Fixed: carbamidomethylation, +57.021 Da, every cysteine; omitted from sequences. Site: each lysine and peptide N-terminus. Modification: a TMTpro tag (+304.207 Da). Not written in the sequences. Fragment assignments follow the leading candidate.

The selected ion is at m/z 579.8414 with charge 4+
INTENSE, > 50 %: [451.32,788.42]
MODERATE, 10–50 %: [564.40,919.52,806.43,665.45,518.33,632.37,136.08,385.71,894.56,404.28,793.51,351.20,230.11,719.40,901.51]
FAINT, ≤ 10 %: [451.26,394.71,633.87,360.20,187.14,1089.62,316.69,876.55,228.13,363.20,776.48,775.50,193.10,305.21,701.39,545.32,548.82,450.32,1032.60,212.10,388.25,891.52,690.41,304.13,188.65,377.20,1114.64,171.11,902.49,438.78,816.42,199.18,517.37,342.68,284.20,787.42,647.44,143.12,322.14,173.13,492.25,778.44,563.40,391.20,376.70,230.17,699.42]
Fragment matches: y1 at 451.32; y2 at 564.40; y3 at 665.45; y4 at 793.51; y5 at 894.56; y7 at 1114.64; y10²⁺ at 699.42; b1 at 404.28; b2 at 518.33; b3 at 632.37; b4 at 719.40; b5 at 806.43; b6 at 919.52; b7 at 1032.60; b8 at 1089.62; y3-H2O at 647.44; y4-H2O at 775.50; y4-NH3 at 776.48; y4-H2O²⁺ at 388.25; y5-H2O at 876.55; y5-H2O²⁺ at 438.78; y7-H2O²⁺ at 548.82; y9-H2O²⁺ at 633.87; y10-H2O²⁺ at 690.41; b4-H2O at 701.39; b5-H2O at 788.42; b6-H2O at 901.51; b6-NH3 at 902.49; a5 at 778.44; a6 at 891.52; int(IG-CO) at 143.12; int(IG) at 171.11; int(TQ-H2O) at 212.10; int(GLG) at 228.13; int(TQ) at 230.11; int(LIG) at 284.20; int(GYT-H2O) at 304.13; int(GYT) at 322.14; int(GLGY) at 391.20; immonium Y at 136.08; cleaved tag at 305.21
Peptide matches:
1) VNNSSLIGLGYTQTLK, 0.99
Modified residues: only the fixed ones | Bonds covered: 14 of 15

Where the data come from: The sample material stems from Mus musculus. Recorded for this sample: extract: streptavidin-enriched biotinylated proteins; fraction: fraction 10. Digestion protease: trypsin. How were the ions fragmented? By HCD.